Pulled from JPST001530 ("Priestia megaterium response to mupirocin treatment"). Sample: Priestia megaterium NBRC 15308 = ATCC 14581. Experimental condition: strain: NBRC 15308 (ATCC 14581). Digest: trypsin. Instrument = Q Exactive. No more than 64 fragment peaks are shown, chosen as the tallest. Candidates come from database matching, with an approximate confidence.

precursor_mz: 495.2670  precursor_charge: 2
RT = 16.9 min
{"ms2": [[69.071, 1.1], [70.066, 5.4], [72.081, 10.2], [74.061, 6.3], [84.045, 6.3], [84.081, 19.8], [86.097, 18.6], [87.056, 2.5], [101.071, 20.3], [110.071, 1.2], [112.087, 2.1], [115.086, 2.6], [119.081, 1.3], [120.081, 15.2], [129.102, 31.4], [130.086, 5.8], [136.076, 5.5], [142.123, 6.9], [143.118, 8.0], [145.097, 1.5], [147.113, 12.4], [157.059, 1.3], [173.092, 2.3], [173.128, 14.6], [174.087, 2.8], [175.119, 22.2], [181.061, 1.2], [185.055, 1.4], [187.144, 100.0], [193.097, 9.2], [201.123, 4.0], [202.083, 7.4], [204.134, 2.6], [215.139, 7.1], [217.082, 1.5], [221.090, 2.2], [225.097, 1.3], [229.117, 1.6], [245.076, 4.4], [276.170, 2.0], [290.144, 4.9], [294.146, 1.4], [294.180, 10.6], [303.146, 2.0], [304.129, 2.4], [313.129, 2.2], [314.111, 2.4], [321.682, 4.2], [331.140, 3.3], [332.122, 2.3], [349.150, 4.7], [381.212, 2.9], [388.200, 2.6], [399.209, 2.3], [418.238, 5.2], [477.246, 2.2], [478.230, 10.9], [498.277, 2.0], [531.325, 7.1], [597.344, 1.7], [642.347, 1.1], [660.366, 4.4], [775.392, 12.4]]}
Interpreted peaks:
y1+ +R: 175.119
y2+ +D: 290.144
y3+ +K: 418.238
y4+ +L: 531.325
y5+ +E: 660.366
y6+ +D: 775.392
y6++: 388.200
b2+ +TI: 215.139
y5-H2O++: 321.682
b7-H2O++: 399.209
a1+: 74.061
a2+: 187.144
internal ID-CO: 201.123
internal DE-CO: 217.082
internal ID: 229.117
internal DE: 245.076
imm E-H2O: 84.045
imm K-NH3: 84.081
imm L/I: 86.097
imm R-NH3: 112.087
Peptide: TIDELKDR
Match confidence: near certain
Modified residues: none | Theoretical neutral mass: 988.5189 Da | Error: +0.5 ppm | Explained intensity: 51% | Bonds covered: 6 of 7 | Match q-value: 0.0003 | Protein: RNA 2'-O ribose methyltransferase substrate binding family protein (BG04_2391, A0A0B6AQK6) | Location: 160-167 | Protein's organism: Priestia megaterium | Order not fixed by the main ion series: T1-I2